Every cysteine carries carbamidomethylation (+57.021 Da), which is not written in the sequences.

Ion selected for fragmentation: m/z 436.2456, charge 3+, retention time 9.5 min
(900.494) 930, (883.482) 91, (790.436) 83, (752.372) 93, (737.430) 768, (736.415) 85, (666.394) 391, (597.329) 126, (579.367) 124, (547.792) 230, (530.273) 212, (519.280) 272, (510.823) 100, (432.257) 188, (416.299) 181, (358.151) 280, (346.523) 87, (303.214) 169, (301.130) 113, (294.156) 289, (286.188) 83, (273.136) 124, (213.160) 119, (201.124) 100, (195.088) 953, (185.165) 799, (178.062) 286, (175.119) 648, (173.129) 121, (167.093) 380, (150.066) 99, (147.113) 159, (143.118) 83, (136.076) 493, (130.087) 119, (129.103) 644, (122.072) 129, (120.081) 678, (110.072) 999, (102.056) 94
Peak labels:
  110.072 immonium H
  136.076 immonium Y
  167.093 GH-CO internal
  175.119 y1+
  185.165 a2+
  195.088 GH internal
  213.160 b2+
  273.136 HY-CO internal
  286.188 y2-NH3+
  294.156 VGH internal
  301.130 HY internal
  303.214 y2+
  346.523 y8+++
  358.151 GHY internal
  416.299 y3+
  519.280 y8++
  547.792 y9++
  579.367 y4+
  597.329 y10++
  666.394 y5+
  737.430 y6+
  900.494 y7+
Leading candidate: IVGHYASYIKR
Certainty: 0.99
Also possible: none
Mods: none
Precursor error: -3.4 ppm
Matched intensity: 72%
Bond coverage: 10 of 10
From protein: DENN domain-containing protein 2D (DENND2D, Q9H6A0)
Protein positions: 386-396
Neutral mass: 1305.715 Da
Residues the ladder does not order: none

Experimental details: In terms of species, the sample is from Homo sapiens. Digest: trypsin. Fragmentation | HCD.